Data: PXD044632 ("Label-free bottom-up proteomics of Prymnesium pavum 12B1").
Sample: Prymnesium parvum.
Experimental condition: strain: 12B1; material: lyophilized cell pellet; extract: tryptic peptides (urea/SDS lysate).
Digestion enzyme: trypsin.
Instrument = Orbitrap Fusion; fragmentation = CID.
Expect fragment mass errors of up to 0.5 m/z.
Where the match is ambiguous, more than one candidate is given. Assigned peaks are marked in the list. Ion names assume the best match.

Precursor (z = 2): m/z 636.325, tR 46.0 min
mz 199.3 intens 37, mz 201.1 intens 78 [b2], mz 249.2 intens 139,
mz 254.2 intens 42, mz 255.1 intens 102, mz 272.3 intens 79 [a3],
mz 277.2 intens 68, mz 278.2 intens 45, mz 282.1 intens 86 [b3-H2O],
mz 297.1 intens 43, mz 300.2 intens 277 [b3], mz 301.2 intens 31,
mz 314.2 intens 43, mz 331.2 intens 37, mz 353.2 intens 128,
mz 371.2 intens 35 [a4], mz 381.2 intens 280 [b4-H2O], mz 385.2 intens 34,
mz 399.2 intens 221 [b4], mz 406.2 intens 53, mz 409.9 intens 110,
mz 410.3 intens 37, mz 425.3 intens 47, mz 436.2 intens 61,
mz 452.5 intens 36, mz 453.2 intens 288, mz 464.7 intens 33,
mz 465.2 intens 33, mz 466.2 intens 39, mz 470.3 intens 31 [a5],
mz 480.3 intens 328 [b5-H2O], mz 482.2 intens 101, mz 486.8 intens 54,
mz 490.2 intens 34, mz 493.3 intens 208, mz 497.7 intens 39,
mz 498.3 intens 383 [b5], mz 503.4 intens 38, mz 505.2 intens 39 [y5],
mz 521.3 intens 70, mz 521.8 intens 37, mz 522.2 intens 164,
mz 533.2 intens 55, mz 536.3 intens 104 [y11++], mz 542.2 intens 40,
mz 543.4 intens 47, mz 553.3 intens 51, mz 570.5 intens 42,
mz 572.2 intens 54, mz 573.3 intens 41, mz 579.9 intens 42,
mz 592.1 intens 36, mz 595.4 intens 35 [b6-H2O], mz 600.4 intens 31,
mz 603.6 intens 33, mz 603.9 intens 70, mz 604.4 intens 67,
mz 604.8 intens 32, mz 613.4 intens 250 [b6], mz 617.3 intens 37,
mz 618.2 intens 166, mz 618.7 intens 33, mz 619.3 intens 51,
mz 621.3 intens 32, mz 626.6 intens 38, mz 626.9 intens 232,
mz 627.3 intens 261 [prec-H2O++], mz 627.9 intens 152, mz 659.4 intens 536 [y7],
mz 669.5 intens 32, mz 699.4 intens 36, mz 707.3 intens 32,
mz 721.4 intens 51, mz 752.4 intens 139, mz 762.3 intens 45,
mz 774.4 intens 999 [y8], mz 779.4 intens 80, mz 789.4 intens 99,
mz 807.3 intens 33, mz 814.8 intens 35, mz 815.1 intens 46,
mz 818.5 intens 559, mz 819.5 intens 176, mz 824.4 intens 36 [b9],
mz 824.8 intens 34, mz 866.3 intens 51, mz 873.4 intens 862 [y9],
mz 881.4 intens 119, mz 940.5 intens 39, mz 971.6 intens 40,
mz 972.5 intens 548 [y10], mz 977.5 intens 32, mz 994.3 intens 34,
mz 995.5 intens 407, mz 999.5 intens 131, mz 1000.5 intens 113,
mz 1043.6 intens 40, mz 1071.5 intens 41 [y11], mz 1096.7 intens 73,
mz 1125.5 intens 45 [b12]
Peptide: EAVVVDPGGDVSK, 0.99
Molecular formula: C54H90N14O21
Calculated mass: 1270.6405 Da
Intensity explained: 48%
Measured neutral mass: 1270.635 Da